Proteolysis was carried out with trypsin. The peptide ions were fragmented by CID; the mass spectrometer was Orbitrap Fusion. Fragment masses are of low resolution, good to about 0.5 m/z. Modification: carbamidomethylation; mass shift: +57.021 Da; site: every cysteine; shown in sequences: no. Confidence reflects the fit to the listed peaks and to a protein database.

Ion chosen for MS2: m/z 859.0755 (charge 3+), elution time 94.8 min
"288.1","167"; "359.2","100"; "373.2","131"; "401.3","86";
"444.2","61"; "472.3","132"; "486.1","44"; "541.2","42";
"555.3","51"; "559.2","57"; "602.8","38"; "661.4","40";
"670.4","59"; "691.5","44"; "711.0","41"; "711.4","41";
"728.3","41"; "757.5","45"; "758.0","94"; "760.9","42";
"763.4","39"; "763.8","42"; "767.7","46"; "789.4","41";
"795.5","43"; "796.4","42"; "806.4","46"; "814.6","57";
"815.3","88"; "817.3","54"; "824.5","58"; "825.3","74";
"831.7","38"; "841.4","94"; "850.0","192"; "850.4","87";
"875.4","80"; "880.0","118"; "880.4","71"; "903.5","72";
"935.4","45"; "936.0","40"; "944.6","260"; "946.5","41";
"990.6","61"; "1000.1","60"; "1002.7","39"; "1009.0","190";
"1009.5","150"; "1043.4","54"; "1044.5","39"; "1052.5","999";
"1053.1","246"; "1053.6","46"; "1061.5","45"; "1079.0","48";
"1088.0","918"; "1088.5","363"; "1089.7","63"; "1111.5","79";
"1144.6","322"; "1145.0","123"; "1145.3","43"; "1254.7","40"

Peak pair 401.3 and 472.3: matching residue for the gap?
Peak-to-peak difference 71.0; matches alanine (A), residue mass 71.0.

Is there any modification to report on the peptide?
No, nothing to report.

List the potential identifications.
MGVIASEEEDNPVDVFDDKQLPK
Est. probability: 0.99

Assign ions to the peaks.
* 288.1 = b3+
* 373.2 = a4+
* 401.3 = b4+
* 472.3 = b5+
* 541.2 = b6-H2O+
* 559.2 = b6+
* 670.4 = b7-H2O+
* 728.3 = y6+
* 758.0 = y13++
* 815.3 = y14++
* 817.3 = b8+
* 880.0 = y15++
* 944.6 = y16++
* 946.5 = b9+
* 990.6 = y8+
* 1009.0 = y17++
* 1052.5 = y18++
* 1061.5 = b10+
* 1088.0 = y19++
* 1144.6 = y20++

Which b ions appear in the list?
b3, b4, b5, b6, b8, b9 and b10.